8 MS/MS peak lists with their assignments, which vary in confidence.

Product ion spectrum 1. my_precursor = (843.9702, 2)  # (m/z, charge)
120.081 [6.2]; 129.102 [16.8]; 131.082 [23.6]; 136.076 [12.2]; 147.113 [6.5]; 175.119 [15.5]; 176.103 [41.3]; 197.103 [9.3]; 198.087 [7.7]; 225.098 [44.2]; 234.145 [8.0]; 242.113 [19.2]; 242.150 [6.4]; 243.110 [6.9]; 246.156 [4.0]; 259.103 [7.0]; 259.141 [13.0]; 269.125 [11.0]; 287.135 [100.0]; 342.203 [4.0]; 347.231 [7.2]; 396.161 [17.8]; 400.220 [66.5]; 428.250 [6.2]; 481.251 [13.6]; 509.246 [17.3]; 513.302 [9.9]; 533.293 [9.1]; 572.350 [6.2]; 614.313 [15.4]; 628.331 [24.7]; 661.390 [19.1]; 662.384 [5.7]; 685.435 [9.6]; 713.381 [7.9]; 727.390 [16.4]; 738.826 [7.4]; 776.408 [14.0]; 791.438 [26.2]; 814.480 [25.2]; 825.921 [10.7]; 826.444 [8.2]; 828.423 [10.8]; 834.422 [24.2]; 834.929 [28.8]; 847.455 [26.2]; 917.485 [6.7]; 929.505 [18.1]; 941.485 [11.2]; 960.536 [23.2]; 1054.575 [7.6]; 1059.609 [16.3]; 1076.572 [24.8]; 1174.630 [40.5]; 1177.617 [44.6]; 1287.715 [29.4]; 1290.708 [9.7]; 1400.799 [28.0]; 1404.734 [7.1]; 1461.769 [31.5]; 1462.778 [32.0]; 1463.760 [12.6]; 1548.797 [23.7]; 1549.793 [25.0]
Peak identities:
mz,ion
147.113,y1 +K
234.145,y2 +S
347.231,y3 +L
533.293,y5 +AD
661.390,y6 +K
776.408,y7 +D
847.455,y8 +A
960.536,y9 +I
1059.609,y10 +V
1174.630,y11 +D
1287.715,y12 +I
1400.799,y13 +L
287.135,b2 +(cam)-TQ
400.220,b3 +L
513.302,b4 +I
628.331,b5 +D
129.102,y1-H2O
269.125,b2-H2O
131.082,a1
259.141,a2
242.150,int(QL)
342.203,int(LID)
428.250,int(IADK)
Leading candidate: (cam)-TQLIDVIADKADLSK (favoured)

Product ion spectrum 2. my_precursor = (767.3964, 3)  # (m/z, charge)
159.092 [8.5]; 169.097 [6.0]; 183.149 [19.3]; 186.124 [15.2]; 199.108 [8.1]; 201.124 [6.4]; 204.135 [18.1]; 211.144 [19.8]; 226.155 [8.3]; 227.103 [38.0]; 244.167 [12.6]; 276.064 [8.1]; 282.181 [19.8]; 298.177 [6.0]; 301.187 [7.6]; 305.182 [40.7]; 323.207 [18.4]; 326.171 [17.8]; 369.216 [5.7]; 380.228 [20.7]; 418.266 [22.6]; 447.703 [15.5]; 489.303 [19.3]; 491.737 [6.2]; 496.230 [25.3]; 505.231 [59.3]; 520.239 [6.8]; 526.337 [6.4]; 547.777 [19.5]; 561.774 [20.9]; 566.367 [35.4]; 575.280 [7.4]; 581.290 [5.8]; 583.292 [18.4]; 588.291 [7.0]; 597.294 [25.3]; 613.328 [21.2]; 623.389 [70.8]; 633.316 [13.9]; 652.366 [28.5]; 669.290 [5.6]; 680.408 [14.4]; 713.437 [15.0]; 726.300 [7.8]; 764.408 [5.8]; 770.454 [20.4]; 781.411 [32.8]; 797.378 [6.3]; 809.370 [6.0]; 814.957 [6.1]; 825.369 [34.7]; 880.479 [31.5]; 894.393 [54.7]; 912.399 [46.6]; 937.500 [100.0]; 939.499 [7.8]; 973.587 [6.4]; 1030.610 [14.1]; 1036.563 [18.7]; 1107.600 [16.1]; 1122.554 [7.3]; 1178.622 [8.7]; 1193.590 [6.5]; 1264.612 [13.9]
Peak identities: nothing assigned
Leading candidate: not identified

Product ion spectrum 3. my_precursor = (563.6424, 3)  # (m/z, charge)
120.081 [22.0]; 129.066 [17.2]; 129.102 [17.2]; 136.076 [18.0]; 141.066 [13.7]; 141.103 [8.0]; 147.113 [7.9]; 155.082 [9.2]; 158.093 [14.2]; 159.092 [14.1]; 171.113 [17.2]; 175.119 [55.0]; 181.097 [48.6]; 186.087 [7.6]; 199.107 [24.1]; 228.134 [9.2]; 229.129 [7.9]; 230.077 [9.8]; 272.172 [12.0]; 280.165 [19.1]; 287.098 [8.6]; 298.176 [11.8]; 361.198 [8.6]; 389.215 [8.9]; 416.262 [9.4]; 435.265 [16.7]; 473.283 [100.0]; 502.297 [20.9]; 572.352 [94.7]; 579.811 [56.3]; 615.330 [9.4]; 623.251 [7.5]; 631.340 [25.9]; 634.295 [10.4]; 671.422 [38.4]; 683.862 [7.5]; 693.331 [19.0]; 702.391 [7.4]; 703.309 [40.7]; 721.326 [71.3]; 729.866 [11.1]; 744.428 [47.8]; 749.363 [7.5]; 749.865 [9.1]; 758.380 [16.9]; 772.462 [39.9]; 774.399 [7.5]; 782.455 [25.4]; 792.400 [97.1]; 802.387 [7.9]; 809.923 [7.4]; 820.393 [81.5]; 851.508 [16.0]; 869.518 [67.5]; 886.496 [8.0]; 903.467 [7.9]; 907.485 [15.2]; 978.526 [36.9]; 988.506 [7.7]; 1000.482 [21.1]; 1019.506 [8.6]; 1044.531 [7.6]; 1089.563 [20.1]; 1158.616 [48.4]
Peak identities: nothing assigned
Leading candidate: no confident match

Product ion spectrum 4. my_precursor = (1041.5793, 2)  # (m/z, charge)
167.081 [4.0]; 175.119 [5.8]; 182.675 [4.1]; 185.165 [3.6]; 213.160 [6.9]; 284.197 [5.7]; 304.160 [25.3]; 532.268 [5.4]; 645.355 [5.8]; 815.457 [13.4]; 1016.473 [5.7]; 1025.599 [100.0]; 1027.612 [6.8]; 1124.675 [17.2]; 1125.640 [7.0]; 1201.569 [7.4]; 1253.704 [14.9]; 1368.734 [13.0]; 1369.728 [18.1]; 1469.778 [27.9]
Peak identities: nothing assigned
Leading candidate: not identified

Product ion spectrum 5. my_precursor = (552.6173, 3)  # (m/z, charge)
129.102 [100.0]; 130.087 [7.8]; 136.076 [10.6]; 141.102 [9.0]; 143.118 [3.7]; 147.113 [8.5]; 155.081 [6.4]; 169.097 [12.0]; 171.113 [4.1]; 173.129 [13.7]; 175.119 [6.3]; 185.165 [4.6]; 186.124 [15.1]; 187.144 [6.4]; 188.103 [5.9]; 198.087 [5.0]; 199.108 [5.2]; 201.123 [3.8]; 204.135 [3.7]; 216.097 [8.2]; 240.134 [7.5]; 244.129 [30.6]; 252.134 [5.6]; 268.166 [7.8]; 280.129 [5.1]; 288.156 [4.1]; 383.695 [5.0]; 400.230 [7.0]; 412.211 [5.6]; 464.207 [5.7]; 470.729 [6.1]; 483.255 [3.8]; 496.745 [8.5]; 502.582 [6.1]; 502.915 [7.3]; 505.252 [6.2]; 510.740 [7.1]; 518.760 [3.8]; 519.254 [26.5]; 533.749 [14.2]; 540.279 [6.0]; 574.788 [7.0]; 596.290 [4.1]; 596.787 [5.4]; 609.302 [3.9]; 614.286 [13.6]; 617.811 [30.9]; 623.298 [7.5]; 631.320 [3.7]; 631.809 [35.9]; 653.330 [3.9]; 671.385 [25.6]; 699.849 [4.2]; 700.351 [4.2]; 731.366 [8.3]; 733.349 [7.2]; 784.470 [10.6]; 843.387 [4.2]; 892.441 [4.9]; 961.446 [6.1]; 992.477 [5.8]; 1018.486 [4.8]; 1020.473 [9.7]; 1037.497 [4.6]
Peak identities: nothing assigned
Leading candidate: no confident match

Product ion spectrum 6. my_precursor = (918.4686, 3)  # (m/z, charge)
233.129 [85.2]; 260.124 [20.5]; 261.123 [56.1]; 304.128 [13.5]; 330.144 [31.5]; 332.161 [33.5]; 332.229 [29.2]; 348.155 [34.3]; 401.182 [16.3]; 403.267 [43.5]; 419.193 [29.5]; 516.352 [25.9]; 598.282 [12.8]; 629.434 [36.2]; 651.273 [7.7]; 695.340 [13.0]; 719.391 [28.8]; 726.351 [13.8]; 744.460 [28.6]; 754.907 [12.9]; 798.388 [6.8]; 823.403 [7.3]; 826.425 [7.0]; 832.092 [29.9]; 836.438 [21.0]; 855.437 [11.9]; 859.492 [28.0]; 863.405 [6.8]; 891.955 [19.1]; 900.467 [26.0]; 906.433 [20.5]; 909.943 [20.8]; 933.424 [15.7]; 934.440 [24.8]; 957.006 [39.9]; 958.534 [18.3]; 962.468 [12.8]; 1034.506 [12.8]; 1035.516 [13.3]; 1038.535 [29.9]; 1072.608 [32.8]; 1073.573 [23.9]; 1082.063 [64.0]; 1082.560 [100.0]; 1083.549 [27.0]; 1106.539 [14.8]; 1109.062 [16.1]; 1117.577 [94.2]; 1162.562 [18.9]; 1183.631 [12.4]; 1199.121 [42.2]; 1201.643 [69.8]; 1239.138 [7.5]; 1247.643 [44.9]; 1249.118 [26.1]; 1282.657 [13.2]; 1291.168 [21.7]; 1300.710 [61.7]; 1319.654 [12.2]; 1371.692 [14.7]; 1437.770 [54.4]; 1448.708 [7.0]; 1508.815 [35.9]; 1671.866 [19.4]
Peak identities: nothing assigned
Leading candidate: no peptide assigned

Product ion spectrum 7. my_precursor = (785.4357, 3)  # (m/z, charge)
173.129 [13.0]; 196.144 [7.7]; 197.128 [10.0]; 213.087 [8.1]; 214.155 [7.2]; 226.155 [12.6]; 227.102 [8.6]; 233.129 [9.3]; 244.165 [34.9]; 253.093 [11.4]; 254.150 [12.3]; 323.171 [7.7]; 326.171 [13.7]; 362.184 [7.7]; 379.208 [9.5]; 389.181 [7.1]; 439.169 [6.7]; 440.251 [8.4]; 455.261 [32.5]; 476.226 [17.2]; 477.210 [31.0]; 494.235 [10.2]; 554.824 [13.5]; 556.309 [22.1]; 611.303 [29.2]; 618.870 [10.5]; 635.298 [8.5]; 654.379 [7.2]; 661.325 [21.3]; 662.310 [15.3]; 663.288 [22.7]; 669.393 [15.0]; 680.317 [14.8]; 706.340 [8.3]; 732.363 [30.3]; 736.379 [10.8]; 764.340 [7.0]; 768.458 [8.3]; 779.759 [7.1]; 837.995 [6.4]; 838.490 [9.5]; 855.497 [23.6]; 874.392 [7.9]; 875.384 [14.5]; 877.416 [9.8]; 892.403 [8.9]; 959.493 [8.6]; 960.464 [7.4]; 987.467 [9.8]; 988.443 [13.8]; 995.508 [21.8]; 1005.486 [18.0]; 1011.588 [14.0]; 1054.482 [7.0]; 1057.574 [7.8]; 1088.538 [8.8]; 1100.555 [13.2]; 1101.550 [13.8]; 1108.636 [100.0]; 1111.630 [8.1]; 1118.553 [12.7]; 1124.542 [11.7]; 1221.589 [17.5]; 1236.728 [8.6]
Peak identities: nothing assigned
Leading candidate: none found

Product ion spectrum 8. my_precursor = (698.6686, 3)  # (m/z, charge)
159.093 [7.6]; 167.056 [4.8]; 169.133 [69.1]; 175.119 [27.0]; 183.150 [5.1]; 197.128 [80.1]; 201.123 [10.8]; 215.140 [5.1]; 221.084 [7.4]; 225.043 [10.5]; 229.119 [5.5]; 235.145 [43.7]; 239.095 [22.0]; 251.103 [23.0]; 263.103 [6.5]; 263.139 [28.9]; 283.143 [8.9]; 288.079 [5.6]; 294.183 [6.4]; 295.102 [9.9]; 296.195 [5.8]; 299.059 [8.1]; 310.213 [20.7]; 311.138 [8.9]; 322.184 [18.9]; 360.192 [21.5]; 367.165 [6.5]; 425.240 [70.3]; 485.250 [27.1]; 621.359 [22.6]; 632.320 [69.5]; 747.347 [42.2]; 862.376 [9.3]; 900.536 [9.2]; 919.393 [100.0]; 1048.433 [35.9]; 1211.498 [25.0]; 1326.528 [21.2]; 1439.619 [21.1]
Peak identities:
mz,ion
175.119,y1 +R
322.184,y2 +F
485.250,y3 +Y
632.320,y4 +F
747.347,y5 +D
862.376,y6 +D
919.393,y7 +G
1048.433,y8 +E
1211.498,y9 +Y
1326.528,y10 +N(deam)
1439.619,y11 +I
263.139,b2 +VY
360.192,b3 +P
235.145,a2
169.133,int(PV-CO)
197.128,int(PV)
201.123,int(IN(deam)-CO)
229.119,int(IN(deam))
263.103,int(DF)
283.143,int(FY-CO)
294.183,int(PVP)
296.195,int(VPV)
310.213,int(PVI)
311.138,int(FY)
425.240,int(PVIN(deam))
621.359,int(PVPVIN(deam))
Leading candidate: VYPVPVIN(deam)YEGDDFYFR (probable)
Precursor mass error: +2.7 ppm | Backbone bonds with an ion: 13 of 16 | Order not fixed by the main ion series: V1-Y2, V4-V6

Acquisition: Digest: trypsin. These are HCD spectra acquired on Q Exactive HF.